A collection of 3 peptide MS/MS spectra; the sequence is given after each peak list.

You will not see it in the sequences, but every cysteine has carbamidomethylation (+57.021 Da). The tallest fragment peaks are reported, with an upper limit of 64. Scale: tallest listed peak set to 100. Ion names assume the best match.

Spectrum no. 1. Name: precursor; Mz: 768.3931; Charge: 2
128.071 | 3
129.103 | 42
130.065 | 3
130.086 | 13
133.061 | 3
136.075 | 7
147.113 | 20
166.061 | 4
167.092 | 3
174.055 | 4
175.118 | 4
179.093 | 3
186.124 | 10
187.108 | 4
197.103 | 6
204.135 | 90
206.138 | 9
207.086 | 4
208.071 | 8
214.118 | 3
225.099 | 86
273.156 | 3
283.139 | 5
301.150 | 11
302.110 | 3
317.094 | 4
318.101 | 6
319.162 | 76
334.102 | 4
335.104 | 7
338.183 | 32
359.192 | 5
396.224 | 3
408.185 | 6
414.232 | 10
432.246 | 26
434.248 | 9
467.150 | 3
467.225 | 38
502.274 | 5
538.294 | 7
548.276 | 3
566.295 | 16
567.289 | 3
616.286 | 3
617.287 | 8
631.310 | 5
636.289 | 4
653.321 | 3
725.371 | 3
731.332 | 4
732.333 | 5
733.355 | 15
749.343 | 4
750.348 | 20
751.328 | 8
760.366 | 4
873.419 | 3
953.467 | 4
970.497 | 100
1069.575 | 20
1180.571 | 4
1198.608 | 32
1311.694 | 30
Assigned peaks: 175.118 (y1) | 502.274 (y4) | 760.366 (y6) | 970.497 (y8) | 1069.575 (y9) | 1198.608 (y10) | 1311.694 (y11) | 225.099 (b2) | 338.183 (b3) | 467.225 (b4) | 566.295 (b5) | 953.467 (y8-NH3) | 207.086 (b2-H2O) | 197.103 (a2) | 186.124 (internal NV-CO) | 214.118 (internal NV)
Peptide call: SHLEVPLEENVNR
ID confidence: 0.99

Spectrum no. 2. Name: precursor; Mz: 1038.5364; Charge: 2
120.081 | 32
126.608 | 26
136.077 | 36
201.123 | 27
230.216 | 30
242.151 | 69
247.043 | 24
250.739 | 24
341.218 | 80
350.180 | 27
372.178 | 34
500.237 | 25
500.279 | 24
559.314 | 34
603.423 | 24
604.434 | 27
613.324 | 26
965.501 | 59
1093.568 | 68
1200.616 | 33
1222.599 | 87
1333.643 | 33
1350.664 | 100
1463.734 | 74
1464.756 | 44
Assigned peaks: 559.314 (y5) | 965.501 (y9) | 1093.568 (y10) | 1222.599 (y11) | 1350.664 (y12) | 1463.734 (y13) | 372.178 (b3) | 500.237 (b4) | 613.324 (b5) | 1333.643 (y12-NH3) | 242.151 (internal LQ) | 136.077 (Imm-Y)
Peptide call: EELQLLQEQGSYVGEVVR
ID confidence: 0.90

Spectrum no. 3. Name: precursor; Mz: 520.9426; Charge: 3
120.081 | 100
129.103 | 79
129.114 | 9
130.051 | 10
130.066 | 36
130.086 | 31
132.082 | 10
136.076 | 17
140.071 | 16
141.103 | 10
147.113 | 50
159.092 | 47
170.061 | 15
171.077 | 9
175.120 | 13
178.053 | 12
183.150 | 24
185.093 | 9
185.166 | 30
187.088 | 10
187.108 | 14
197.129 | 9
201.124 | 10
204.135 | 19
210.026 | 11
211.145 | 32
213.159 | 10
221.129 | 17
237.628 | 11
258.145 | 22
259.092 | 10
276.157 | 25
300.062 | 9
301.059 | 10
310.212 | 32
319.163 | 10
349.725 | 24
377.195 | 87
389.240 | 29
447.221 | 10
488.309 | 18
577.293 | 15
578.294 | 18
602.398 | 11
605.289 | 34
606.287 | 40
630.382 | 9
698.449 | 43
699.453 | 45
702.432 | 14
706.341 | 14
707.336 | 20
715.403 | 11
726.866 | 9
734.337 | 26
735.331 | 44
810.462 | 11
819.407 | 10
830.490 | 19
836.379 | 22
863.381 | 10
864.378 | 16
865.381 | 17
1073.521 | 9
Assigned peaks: 147.113 (y1) | 276.157 (y2) | 389.240 (y3) | 488.309 (y4) | 698.449 (y6) | 349.725 (y6^2) | 377.195 (b3) | 237.628 (b4^2) | 605.289 (b5) | 734.337 (b6) | 863.381 (b7) | 1073.521 (b9) | 129.103 (y1-H2O) | 130.086 (y1-NH3) | 258.145 (y2-H2O) | 130.066 (y2-NH3^2) | 810.462 (y7-NH3) | 129.114 (a1) | 577.293 (a5) | 706.341 (a6) | 310.212 (internal PLV) | 136.076 (Imm-Y)
Peptide call: RYGPMEEPLVIEK
ID confidence: 0.99

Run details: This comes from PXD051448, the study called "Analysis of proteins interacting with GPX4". Sample source (organism): Homo sapiens. Cells lysed in NP40 buffer with protease/phosphatase inhibitors; 250 µg lysate incubated with anti-Flag magnetic beads, washed, bound proteins resolved by SDS-PAGE; LC-MS/MS on LTQ Orbitrap. Conditions of this sample: strain: A375; material: cell lysate; genotype: empty vector; extract: anti-Flag immunoprecipitation. Digestion: trypsin. The peptide ions were fragmented by HCD; the mass spectrometer was LTQ Orbitrap.